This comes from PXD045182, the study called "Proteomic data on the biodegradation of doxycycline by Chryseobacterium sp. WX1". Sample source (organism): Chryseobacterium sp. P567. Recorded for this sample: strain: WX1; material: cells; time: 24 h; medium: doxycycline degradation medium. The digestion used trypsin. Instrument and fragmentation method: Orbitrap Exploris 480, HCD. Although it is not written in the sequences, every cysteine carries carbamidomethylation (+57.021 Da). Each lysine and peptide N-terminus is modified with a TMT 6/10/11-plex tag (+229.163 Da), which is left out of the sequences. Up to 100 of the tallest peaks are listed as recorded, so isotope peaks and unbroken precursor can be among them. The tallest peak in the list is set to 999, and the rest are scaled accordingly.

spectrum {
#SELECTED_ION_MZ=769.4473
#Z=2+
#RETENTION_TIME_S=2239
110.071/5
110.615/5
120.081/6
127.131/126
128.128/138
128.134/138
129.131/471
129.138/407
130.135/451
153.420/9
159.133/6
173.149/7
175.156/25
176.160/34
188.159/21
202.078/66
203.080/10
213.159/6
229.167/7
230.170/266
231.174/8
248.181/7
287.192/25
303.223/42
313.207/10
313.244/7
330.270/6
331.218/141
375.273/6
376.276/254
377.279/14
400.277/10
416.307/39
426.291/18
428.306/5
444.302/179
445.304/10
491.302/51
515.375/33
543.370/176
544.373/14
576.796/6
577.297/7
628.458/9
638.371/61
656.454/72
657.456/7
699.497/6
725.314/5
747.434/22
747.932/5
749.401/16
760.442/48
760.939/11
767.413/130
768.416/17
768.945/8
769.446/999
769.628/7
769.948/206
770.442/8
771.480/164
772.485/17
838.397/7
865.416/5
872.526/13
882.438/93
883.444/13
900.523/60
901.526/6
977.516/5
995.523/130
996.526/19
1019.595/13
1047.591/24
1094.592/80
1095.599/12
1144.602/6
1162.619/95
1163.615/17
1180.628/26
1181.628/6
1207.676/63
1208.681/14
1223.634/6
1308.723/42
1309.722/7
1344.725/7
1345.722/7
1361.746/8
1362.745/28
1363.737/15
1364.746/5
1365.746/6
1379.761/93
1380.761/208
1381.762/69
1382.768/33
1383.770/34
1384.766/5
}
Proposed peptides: {"TLVLDEFDK": "99%"}
Modified residues: only the fixed ones | Mass error: -0.3 ppm | Backbone bonds with an ion: 8 of 8 | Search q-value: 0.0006 | Neutral mass: 1536.880 Da
Identified fragments:
- imm F, 120.081
- reporter ion, 127.131
- reporter ion, 128.128
- reporter ion, 128.134
- reporter ion, 129.131
- reporter ion, 129.138
- reporter ion, 130.135
- LV internal, 213.159
- intact tag, 230.170
- intact tag 13C, 231.174
- a1, 303.223
- b1, 331.218
- y1, 376.276
- y1 13C, 377.279
- a2, 416.307
- b2-H2O, 426.291
- b2, 444.302
- b2 13C, 445.304
- y2, 491.302
- a3, 515.375
- b3, 543.370
- b3 13C, 544.373
- a4, 628.458
- y3, 638.371
- b4, 656.454
- b4 13C, 657.456
- y4-H2O, 749.401
- prec-H2O²⁺, 760.442
- prec-H2O²⁺ 13C, 760.939
- y4, 767.413
- y4 13C, 768.416
- prec²⁺, 769.446
- prec²⁺ 13C, 769.948
- b5, 771.480
- b5 13C, 772.485
- y5-NH3, 865.416
- a6, 872.526
- y5, 882.438
- y5 13C, 883.444
- b6, 900.523
- b6 13C, 901.526
- y6-H2O, 977.516
- y6, 995.523
- y6 13C, 996.526
- a7, 1019.595
- b7, 1047.591
- y7, 1094.592
- y7 13C, 1095.599
- b8-H2O, 1144.602
- b8, 1162.619
- b8 13C, 1163.615
- y8, 1207.676
- y8 13C, 1208.681